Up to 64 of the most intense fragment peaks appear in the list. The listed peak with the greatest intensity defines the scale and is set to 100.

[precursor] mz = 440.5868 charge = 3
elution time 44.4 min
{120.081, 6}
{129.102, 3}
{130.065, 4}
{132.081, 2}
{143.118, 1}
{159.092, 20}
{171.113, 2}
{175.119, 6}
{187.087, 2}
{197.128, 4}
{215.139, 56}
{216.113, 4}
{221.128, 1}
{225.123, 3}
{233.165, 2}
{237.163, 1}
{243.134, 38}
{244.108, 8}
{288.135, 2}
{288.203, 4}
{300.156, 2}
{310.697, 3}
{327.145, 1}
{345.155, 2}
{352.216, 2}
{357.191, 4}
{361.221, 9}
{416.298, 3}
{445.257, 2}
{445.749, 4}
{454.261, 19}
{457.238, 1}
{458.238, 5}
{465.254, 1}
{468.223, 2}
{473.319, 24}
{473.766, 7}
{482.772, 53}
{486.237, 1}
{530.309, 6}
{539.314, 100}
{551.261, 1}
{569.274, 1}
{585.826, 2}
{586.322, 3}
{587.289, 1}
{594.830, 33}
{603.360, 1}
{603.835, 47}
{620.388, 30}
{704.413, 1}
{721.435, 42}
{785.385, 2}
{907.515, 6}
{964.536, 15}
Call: IELGWTFGKIR
Confidence in the match: high, 99%
Next best: none found
PTMs: none | Formula: C63H98N16O15 | Calculated mass: 1318.7398 Da | Mass error: -0.9 ppm | Share of listed intensity explained: 95% | Cleavages seen: 10 of 10 | Stretches of unproven order: none
Explained peaks: {"120.081": "imm. F", "143.118": "LG-28 internal", "159.092": "imm. W", "171.113": "LG internal", "175.119": "y(1)", "215.139": "a(2)", "216.113": "GW-28 internal", "225.123": "b(2)-18", "237.163": "y(4)^2+", "243.134": "b(2)", "244.108": "GW internal", "288.135": "WT internal", "288.203": "y(2)", "300.156": "ELG internal", "310.697": "y(5)^2+", "327.145": "GWT-18 internal", "345.155": "GWT internal", "352.216": "y(6)-18^2+", "357.191": "LGW internal", "361.221": "y(6)^2+", "416.298": "y(3)", "445.257": "y(7)-18^2+", "445.749": "y(7)-17^2+", "454.261": "y(7)^2+", "458.238": "LGWT internal", "473.319": "y(4)", "473.766": "y(8)-18^2+", "482.772": "y(8)^2+", "486.237": "ELGW internal", "530.309": "y(9)-18^2+", "539.314": "y(9)^2+", "594.830": "y(10)-18^2+", "603.360": "y(5)-17", "603.835": "y(10)^2+", "620.388": "y(5)", "704.413": "y(6)-17", "721.435": "y(6)", "907.515": "y(7)", "964.536": "y(8)"}

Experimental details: The sample: run type: standard. Tandem mass spectra were obtained by HCD. The sample consists of synthetic peptides.